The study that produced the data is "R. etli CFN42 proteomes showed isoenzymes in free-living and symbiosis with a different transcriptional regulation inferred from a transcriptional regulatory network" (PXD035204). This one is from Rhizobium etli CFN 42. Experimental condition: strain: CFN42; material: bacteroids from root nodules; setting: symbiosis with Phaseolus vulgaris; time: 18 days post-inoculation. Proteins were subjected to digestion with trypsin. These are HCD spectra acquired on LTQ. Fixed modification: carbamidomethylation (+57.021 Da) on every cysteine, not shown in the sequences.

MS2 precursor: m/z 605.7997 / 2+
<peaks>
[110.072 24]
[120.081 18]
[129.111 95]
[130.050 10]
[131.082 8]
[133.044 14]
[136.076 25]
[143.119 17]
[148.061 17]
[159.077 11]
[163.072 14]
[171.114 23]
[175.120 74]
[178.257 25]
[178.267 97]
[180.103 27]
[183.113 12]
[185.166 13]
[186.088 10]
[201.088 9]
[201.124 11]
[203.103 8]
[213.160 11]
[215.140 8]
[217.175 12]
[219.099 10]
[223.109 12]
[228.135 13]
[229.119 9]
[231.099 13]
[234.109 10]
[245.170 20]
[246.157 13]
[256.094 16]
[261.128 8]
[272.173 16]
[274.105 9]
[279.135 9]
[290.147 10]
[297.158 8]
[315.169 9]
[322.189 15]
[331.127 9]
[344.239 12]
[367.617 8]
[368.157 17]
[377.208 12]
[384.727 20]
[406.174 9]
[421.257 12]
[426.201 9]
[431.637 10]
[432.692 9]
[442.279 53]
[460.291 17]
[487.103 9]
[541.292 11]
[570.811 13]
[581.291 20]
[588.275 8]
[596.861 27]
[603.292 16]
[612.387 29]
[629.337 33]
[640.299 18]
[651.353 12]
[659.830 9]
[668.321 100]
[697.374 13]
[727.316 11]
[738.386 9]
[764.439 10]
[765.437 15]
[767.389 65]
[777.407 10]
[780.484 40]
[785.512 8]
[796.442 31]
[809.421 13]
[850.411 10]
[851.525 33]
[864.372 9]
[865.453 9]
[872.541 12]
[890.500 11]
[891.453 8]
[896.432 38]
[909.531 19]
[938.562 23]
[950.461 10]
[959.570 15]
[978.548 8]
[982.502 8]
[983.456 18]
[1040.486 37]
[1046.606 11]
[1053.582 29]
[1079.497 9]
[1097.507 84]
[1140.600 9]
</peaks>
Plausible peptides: {"LGGSEVSCVFR": "99%"}
Error: +3.0 ppm; Matched intensity: 32%; Bonds covered: 10 of 10; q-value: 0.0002; Protein's organism: Rhizobium etli; Order taken from the database: none
Fragment annotation: 120.081 -> immonium F, 133.044 -> immonium C(cam), 143.119 -> a2, 171.114 -> b2, 175.120 -> y1, 228.135 -> b3, 256.094 -> int(GSE-18), 274.105 -> int(GSE), 297.158 -> b4-18, 315.169 -> b4, 322.189 -> y2, 331.127 -> int(GGSE), 421.257 -> y3, 426.201 -> b5-18, 581.291 -> y4, 668.321 -> y5, 767.389 -> y6, 896.432 -> y7, 983.456 -> y8, 1040.486 -> y9, 1079.497 -> y10-18, 1097.507 -> y10